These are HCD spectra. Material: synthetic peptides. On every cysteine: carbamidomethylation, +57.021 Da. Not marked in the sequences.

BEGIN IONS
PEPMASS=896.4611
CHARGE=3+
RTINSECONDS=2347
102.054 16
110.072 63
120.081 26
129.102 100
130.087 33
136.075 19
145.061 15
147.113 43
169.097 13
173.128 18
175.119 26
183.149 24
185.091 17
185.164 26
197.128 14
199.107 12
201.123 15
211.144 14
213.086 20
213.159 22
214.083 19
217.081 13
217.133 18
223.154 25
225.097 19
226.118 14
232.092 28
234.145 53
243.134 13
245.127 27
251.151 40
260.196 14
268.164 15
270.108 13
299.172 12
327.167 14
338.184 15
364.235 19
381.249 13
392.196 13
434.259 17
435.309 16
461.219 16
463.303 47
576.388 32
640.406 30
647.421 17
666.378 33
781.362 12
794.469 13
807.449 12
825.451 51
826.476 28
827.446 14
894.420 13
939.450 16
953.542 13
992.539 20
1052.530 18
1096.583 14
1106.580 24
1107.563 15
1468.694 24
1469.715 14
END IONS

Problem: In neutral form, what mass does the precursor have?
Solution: The calculation (m/z − 1.00728) × 3 returns 2686.361 Da.

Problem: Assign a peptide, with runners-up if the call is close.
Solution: VLLHIATEDNIGGEEGNMKFGTTLK (99%)

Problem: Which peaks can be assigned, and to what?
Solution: 102.054 imm(E) | 110.072 imm(H) | 120.081 imm(F) | 129.102 y1-H2O | 130.087 y1-NH3 | 147.113 y1 | 185.164 a2 | 213.159 b2 | 251.151 y5-H2O++ | 260.196 y2 | 364.235 internal LLH | 435.309 a4 | 463.303 b4 | 576.388 b5 | 647.421 b6 | 666.378 y6 | 794.469 y7 | 992.539 b9 | 1096.583 y10 | 1106.580 b10 | 1468.694 y14

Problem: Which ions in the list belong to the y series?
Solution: y1, y2, y6, y7, y10 and y14.